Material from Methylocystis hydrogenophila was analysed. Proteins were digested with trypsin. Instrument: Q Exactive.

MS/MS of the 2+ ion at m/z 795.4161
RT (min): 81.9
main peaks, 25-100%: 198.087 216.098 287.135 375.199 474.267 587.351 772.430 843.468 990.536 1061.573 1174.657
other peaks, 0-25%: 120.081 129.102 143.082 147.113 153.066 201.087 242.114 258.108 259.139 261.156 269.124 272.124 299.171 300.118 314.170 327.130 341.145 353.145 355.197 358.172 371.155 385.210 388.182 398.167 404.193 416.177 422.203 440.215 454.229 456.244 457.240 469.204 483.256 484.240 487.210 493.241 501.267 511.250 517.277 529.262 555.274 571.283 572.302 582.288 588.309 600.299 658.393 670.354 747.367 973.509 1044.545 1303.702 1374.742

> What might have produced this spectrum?
GSAAELAFANALVNNK
Estimated probability: 99%

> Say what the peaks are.
y10 1061.57
y9 990.54
y8 843.47
y3 375.20
b3-H2O 198.09
y4 474.27
y11 1174.66
y7 772.43
b4 287.14
b3 216.10
y5 587.35
b5-H2O 398.17
b5 416.18
y2 261.16
y12 1303.70
b6 529.26
y3-NH3 358.17
b6-H2O 511.25
internal AE 201.09
b7 600.30
internal AAE 272.12
internal AEL 314.17
b7-H2O 582.29
y6 658.39
a4 259.14
a6 501.27
y1-H2O 129.10
internal AAEL 385.21
y10-NH3 1044.55
internal AA 143.08
b4-H2O 269.12
y9-NH3 973.51
a7 572.30
internal AFAN 404.19
a5 388.18
b8 747.37
internal NAL 299.17
y4-NH3 457.24
y1 147.11
y13 1374.74
F immonium 120.08

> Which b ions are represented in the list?
b3, b4, b5, b6, b7 and b8.

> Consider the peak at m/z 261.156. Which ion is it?
The ion observed at m/z 261.156 is y2. It represents the last 2 residues (NK), charge 1+.

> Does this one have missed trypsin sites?
There are none.